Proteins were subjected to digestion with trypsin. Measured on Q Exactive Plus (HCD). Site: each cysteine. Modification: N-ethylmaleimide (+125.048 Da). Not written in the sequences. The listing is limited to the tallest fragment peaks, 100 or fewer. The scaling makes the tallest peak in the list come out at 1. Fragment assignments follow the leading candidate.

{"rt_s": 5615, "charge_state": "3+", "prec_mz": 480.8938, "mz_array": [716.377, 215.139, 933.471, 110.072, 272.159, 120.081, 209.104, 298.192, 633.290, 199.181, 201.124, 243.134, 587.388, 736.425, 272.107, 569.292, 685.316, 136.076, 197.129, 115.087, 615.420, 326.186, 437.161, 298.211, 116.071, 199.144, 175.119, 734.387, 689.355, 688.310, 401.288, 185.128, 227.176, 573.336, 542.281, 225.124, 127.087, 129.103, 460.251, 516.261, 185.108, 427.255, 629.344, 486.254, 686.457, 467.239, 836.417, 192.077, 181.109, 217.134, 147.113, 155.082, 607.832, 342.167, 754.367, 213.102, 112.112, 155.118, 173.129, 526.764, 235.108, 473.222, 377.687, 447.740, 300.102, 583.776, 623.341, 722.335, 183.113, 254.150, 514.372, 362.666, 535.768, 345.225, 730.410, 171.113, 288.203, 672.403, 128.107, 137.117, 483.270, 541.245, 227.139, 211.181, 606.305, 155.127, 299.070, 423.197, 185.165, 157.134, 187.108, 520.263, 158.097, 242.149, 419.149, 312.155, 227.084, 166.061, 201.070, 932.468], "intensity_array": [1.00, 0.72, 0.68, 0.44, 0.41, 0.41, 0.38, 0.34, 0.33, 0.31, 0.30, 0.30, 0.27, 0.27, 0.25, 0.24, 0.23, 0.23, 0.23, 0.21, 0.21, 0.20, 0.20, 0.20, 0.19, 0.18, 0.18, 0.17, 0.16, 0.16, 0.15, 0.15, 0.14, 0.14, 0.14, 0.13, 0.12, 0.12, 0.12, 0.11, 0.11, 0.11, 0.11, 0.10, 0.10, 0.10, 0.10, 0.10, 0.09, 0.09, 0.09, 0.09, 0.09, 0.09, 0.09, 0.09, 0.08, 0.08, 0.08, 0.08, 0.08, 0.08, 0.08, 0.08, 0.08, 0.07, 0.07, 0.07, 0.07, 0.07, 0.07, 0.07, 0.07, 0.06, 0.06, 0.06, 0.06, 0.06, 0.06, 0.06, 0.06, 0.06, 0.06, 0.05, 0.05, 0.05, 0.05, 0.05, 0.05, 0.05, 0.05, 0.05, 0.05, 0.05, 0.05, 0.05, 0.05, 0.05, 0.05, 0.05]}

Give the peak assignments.
185.128: y1
298.211: y2
427.255: y3
542.281: y4
689.355: y5
836.417: y6
933.471: y7
467.239: y7^2
535.768: y8^2
685.316: y10^2
300.102: b2
526.764: y8-18^2
272.107: a2
437.161: internal CAH
110.072: imm(H)
120.081: imm(F)

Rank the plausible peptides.
* ACAHPFFDELR[+10.0083]: 99%

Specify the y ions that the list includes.
y1, y2, y3, y4, y5, y6, y7, y8 and y10.

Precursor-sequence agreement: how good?
The calculated m/z comes out at 480.8917, for an error of +4.5 ppm.